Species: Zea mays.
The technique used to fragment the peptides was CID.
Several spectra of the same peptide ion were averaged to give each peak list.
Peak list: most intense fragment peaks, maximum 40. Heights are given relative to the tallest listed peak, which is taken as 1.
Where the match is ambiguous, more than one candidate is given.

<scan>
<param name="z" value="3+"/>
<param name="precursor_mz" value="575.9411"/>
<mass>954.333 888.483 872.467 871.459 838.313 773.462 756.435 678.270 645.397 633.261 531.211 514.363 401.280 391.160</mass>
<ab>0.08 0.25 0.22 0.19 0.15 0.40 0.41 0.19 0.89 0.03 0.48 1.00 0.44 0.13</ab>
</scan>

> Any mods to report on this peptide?
Yes. Present: carbamidomethylation on C6.

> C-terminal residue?
R, arginine.

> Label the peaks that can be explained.
401.280 = y3 +IIR | 514.363 = y4 +L | 645.397 = y5 +M | 773.462 = y6 +Q | 888.483 = y7 +D | 531.211 = b4 | 678.270 = b5 +F | 838.313 = b6 +C(cam) | 756.435 = y6-NH3 | 871.459 = y7-NH3 | 391.160 = QDF internal

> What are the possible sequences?
TWQDFC(cam)DQMLIIR
Match probability: 99%
Alternatives: none in contention

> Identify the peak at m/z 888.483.
The peak at m/z 888.483 is the ion y7, which here means the last 7 residues (DQMLIIR), charge 1+.

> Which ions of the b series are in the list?
b4, b5 and b6.

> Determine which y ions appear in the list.
y3, y4, y5, y6 and y7.